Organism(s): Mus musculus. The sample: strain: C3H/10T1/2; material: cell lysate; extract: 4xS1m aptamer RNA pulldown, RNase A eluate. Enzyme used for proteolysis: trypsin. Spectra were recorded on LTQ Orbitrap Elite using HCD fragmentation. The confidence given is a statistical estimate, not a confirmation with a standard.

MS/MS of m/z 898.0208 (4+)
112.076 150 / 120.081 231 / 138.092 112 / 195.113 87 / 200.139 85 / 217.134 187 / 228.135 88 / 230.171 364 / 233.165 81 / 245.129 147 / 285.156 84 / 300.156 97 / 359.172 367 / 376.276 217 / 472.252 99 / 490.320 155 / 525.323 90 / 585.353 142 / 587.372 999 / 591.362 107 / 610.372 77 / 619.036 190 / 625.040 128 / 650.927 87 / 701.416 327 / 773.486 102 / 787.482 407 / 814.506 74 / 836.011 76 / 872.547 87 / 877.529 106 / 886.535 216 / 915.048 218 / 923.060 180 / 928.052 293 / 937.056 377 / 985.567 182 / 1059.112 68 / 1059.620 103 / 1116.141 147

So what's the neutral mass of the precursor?
Applying (m/z − 1.00728) × 4 yields 3588.054 Da.

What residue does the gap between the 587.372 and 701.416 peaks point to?
The residue matching the gap of 114.044 is asparagine (N), residue mass 114.043.

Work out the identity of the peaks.
y1 376.276; y2 490.320; y3 587.372; y4 701.416; y5 814.506; y7 985.567; b5++ 650.927; b8++ 787.482; b8+++ 525.323; b9++ 836.011; b10++ 886.535; b10+++ 591.362; b11++ 937.056; b11+++ 625.040; b13++ 1059.112; b14++ 1116.141; b10-H2O++ 877.529; b11-H2O++ 928.052; int NL-CO 200.139; int PF-CO 217.134; int NL 228.135; int PF 245.129; int IGN 285.156; int PTT 300.156; int PFN 359.172; immonium F 120.081; intact tag 230.171; b13++ iso1 1059.620

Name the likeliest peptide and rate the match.
[TMT6plex]-K[TMT6plex]QK[TMT6plex]VEGSEPTTPFNLFIGNLNPNK[TMT6plex]
Confidence in the match: 0.99

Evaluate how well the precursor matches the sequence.
From the calculated m/z, 898.0194, an error of +1.5 ppm follows.

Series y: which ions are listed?
y1, y2, y3, y4, y5 and y7.

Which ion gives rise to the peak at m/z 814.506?
The ion observed at m/z 814.506 is y5. It represents the last 5 residues (LNPNK), charge 1+.